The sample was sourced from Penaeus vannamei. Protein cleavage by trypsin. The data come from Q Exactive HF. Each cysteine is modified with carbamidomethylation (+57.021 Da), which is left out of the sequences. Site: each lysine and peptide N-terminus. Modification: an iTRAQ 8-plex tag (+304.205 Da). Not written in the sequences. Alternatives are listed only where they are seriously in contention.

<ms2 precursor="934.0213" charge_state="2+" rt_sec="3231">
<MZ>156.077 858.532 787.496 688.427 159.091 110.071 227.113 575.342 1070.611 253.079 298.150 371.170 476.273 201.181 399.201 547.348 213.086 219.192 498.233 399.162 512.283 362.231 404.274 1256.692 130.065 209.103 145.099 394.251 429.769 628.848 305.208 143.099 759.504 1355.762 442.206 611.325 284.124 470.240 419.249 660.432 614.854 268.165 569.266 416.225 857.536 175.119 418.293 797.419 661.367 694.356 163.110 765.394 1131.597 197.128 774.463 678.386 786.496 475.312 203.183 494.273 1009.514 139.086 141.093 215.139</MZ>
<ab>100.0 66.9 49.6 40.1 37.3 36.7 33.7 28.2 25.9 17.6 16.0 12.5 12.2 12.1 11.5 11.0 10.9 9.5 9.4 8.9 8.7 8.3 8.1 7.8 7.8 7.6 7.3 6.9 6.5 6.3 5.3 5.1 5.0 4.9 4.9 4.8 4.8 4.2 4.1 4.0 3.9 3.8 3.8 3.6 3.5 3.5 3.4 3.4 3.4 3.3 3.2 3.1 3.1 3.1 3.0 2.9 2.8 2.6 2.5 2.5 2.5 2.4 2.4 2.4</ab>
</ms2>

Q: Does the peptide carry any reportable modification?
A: The answer is no.

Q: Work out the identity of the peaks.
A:
* 110.071 = immonium H
* 156.077 = y1
* 159.091 = immonium W
* 197.128 = int LT-H2O
* 209.103 = y2-H2O
* 213.086 = int PD
* 215.139 = int LT
* 227.113 = y2
* 268.165 = int VAP
* 284.124 = int APD
* 298.150 = y3
* 362.231 = b1
* 399.201 = y4
* 419.249 = b2
* 476.273 = b3
* 494.273 = y5-H2O
* 498.233 = int PDWV
* 512.283 = y5
* 547.348 = a4
* 575.342 = b4
* 660.432 = a5
* 688.427 = b5
* 759.504 = a6
* 787.496 = b6
* 797.419 = y7
* 858.532 = b7
* 1009.514 = y9
* 1070.611 = b9
* 1256.692 = b10
* 1355.762 = b11

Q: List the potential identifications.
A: GGGVLVAPDWVLTAAH [confident, 99%]

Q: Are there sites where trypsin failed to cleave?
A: No site was missed.

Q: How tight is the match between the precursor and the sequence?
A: Calculation gives m/z 934.0226, hence an error of -1.4 ppm.